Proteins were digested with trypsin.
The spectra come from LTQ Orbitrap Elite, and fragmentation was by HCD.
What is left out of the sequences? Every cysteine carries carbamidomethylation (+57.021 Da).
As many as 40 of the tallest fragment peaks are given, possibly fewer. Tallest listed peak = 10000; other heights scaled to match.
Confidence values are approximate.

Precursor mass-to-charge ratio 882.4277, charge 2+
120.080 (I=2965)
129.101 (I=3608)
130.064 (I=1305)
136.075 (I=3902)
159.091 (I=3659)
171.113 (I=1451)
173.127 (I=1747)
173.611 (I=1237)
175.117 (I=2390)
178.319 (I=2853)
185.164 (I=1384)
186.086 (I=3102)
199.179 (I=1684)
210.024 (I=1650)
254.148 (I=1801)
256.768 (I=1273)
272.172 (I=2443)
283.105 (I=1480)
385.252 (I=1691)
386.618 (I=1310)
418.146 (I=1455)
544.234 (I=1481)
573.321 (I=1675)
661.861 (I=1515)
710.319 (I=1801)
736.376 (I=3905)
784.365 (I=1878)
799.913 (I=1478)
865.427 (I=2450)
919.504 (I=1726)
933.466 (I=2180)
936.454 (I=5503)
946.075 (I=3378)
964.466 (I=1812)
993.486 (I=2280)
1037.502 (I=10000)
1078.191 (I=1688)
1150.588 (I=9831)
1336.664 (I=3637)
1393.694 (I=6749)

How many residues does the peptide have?
Residue count: 16.

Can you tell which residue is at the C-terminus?
R (arginine).

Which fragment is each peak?
y1 +R at 175.117, y2 +P at 272.172, y3 +L at 385.252, y5 +GM at 573.321, y6 +Y at 736.376, y7 +E at 865.427, y8 +A at 936.454, y9 +T at 1037.502, y10 +L at 1150.588, y11 +W at 1336.664, y12 +G at 1393.694, b2 +GQ at 186.086, b7-NH3 at 710.319, imm. Y at 136.075, imm. W at 159.091

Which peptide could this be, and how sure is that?
GQGQGWLTAEYGMLPR, probability 99%

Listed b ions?
b2.

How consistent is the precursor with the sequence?
The computed m/z is 882.4303; the error is therefore -3.0 ppm.